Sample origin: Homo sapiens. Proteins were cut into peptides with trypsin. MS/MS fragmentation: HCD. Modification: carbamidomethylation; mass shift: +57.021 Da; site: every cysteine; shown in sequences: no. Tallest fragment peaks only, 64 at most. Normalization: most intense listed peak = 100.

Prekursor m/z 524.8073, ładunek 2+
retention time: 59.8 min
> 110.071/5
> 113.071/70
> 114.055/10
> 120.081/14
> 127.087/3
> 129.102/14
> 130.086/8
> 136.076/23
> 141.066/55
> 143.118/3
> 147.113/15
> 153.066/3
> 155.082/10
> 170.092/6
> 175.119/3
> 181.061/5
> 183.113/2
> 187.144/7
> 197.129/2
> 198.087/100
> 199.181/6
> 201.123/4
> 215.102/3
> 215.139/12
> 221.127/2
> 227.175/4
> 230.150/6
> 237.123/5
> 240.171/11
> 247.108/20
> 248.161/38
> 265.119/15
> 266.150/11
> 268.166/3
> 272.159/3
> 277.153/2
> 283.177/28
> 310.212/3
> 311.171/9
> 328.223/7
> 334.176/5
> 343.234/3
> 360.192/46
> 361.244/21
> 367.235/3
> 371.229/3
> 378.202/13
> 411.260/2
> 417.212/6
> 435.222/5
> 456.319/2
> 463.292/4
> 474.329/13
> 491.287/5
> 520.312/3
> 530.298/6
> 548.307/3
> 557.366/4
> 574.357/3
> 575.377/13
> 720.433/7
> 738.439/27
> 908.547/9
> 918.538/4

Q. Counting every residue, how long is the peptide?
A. It contains 9 residues.

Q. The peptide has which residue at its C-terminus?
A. Lysine (K).

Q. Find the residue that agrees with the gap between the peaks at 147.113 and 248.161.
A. Observed 101.048, residue mass 101.048, matched to threonine (T).

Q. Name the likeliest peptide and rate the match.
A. [Carbamyl]-PGIYTLLTK
Probability: 0.99

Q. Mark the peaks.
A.
a1 113.071
y1-18 129.102
y1-17 130.086
immonium Y 136.076
b1 141.066
y1 147.113
a2 170.092
internal TL-28 187.144
internal TL-18 197.129
b2 198.087
internal LL-28 199.181
internal TL 215.139
internal LL 227.175
y2-18 230.150
internal YT-28 237.123
internal YT-18 247.108
y2 248.161
internal YT 265.119
internal IY 277.153
a3 283.177
internal TLL-18 310.212
b3 311.171
internal TLL 328.223
internal GIY 334.176
y3-18 343.234
internal IYT-18 360.192
y3 361.244
internal IYT 378.202
internal GIYT 435.222
y4-18 456.319
y4 474.329
internal IYTL 491.287
y5-18 557.366
y5 575.377
y6-18 720.433
y6 738.439
y8 908.547

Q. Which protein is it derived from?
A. Granzyme K (GZMK, P49863), residues 240 to 248.

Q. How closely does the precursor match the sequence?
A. Theory gives m/z 524.8055; the error is then +3.4 ppm.

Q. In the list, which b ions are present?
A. b1, b2 and b3.